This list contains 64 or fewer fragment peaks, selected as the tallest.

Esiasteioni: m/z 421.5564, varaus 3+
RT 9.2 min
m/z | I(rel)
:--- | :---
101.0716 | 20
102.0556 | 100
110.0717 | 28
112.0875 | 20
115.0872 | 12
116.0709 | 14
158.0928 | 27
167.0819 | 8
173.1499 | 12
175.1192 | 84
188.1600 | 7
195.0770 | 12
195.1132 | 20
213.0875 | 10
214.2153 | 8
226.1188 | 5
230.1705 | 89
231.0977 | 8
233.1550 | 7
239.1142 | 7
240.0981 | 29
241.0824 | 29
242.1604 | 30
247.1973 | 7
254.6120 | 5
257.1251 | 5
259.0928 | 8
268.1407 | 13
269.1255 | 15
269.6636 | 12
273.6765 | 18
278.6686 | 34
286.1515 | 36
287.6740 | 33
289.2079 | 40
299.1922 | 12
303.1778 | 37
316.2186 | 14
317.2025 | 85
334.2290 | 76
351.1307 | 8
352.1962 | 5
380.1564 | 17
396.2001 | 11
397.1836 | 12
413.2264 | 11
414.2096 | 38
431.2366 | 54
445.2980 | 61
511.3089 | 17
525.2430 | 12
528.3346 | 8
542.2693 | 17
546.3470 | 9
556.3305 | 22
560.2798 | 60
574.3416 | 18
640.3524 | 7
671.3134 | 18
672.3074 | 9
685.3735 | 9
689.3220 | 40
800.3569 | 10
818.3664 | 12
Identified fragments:
m/z 175.1192: y1
m/z 303.1778: y2
m/z 431.2366: y3
m/z 560.2798: y4
m/z 689.3220: y5
m/z 818.3664: y6
m/z 445.2980: b2
m/z 574.3416: b3
m/z 287.6740: b3++
m/z 352.1962: b4++
m/z 158.0928: y1-NH3
m/z 286.1515: y2-NH3
m/z 413.2264: y3-H2O
m/z 414.2096: y3-NH3
m/z 542.2693: y4-H2O
m/z 671.3134: y5-H2O
m/z 800.3569: y6-H2O
m/z 556.3305: b3-H2O
m/z 278.6686: b3-H2O++
m/z 685.3735: b4-H2O
m/z 546.3470: a3
m/z 231.0977: internal-EE-CO
m/z 241.0824: internal-EE-H2O
m/z 257.1251: internal-QQ
m/z 259.0928: internal-EE
m/z 101.0716: Imm-Q
m/z 102.0556: Imm-E
m/z 112.0875: Imm-R-NH3
m/z 230.1705: whole tag
Possible identities:
* SK(tmt)EEEQQR | almost certain, 99%
Elemental formula: C48[13C]4H88N15[15N]O20 | Theoretical neutral mass: 1261.6465 Da | Error: +0.7 ppm | Bonds covered: 6 of 7

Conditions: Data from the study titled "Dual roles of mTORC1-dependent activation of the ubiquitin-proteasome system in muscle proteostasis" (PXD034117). Sample: Mus musculus. Experimental condition: material: skeletal muscle. The protease used was trypsin. Source instrument: Q Exactive HF.